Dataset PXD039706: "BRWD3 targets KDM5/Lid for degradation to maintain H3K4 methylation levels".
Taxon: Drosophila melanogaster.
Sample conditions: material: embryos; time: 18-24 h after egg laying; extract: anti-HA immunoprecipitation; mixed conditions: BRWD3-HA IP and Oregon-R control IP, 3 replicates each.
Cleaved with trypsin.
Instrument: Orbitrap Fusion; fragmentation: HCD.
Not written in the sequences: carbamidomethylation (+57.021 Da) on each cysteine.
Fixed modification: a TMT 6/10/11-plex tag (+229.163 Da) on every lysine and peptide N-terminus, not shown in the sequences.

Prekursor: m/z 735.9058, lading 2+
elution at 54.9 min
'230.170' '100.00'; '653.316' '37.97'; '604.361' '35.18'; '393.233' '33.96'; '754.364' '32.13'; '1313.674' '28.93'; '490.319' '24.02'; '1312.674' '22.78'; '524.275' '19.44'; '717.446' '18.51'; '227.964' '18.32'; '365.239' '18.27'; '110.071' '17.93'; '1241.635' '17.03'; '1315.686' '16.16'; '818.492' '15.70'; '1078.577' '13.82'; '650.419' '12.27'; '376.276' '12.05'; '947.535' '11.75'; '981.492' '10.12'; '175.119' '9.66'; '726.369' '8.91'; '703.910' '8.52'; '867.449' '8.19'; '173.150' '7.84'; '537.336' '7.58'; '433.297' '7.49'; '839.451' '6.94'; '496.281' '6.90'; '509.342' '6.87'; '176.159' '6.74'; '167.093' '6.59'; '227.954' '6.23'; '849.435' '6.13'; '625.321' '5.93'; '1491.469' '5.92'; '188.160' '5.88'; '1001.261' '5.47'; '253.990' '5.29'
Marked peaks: 376.276 (y1 +K) | 433.297 (y2 +G) | 490.319 (y3 +G) | 604.361 (y4 +N) | 717.446 (y5 +I) | 818.492 (y6 +T) | 947.535 (y7 +E) | 1078.577 (y8 +M) | 393.233 (b1 +Y) | 524.275 (b2 +M) | 653.316 (b3 +E) | 754.364 (b4 +T) | 867.449 (b5 +I) | 981.492 (b6 +N) | 849.435 (b5-H2O) | 365.239 (a1) | 496.281 (a2) | 625.321 (a3) | 726.369 (a4) | 839.451 (a5) | 230.170 (tag ion)
ID: YMETINGGK (confidence 0.99)
Modified residues: only the fixed ones
Precursor error: +1.1 ppm
Matched intensity: 67%
Protein: Protein purity of essence (poe, Q9VLT5)
Residues: 246-254
Order not shown by the fragments: none